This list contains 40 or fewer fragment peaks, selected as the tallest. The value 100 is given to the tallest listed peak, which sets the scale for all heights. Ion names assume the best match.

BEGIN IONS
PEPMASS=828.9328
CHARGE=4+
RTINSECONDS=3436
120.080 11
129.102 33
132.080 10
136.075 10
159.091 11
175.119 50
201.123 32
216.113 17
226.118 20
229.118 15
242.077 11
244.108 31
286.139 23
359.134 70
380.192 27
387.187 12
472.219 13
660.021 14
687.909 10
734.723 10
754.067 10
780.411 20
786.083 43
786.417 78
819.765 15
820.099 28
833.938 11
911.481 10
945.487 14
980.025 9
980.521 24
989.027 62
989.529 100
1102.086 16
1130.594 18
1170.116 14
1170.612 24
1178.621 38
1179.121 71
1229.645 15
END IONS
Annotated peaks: 175.12 (y1) | 989.03 (y17++) | 734.72 (y19+++) | 1178.62 (y21++) | 786.08 (y21+++) | 819.77 (y22+++) | 244.11 (b2) | 359.13 (b3) | 472.22 (b4) | 980.03 (y17-H2O++) | 980.52 (y17-NH3++) | 1170.12 (y21-NH3++) | 216.11 (a2) | 286.14 (internal-VDA) | 380.19 (internal-PGPQ) | 387.19 (internal-DAVT) | 159.09 (imm W) | 786.42 (y21+++ iso1) | 820.10 (y22+++ iso1) | 989.53 (y17++ iso1) | 1170.61 (y21-NH3++ iso1) | 1179.12 (y21++ iso1)
Shortlist:
- GWDLVDAVTPGPQPTLEQLEEGGPRPLERR - high
Molecular formula: C145H230N42O47 | Calculated mass: 3311.6899 Da | Intensity explained: 74% | Bonds covered: 8 of 29 | Source protein: Inverted formin-2 (INF2, Q27J81) | Taxon: Homo sapiens | Neutral mass: 3311.702 Da | Order not fixed by the main ion series: G1-W2, V5-V8, P10-G11, P12-Q13, P14-R29

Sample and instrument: The analysed material came from Homo sapiens. Experimental condition: clinical group: histologically normal; time: fetal; material: heart; extract: basic reversed-phase peptide fractionation; method: basic reversed-phase fractionation, LTQ Orbitrap Elite; fraction: 06. Proteins were subjected to digestion with trypsin. Peptides were fragmented with HCD.